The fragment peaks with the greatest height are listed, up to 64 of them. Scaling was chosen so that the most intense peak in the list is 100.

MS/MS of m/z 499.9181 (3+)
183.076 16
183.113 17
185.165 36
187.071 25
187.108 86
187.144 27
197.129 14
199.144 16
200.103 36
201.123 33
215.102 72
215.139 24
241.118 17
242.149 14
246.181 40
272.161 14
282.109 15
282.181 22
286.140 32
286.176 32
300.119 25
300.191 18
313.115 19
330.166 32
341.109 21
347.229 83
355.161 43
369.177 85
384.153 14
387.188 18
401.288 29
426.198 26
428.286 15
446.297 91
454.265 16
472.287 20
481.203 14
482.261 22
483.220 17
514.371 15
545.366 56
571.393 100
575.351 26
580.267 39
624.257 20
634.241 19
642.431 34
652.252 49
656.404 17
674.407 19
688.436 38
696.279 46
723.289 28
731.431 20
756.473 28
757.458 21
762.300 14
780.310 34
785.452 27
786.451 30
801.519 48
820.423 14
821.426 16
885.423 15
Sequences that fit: {"DVATLGDAGEVVTVK plus an aluminium ion in place of three protons (+23.958 Da), site not determined": 0.90}
Precursor neutral mass: 1496.732 Da
Annotation:
- y2, 246.181
- y3, 347.229
- y4, 446.297
- y5, 545.366
- y6, 674.407
- y7, 731.431
- b2, 215.102
- b3, 286.140
- b4, 387.188
- b7, 696.279
- y4-H2O, 428.286
- y4-NH3++, 215.139
- y6-H2O, 656.404
- b4-H2O, 369.177
- b5-H2O, 482.261
- a2, 187.108
- int. VAT, 272.161
- int. VVT-H2O, 282.181
- int. ATL, 286.176
- int. VVT, 300.191

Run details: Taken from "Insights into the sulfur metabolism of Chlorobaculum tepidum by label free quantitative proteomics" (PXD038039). Material from Chlorobaculum tepidum TLS was analysed. Experimental condition: material: whole cell lysate; time: 40 hours post incubation. The digest was prepared with trypsin. Fragmentation: HCD.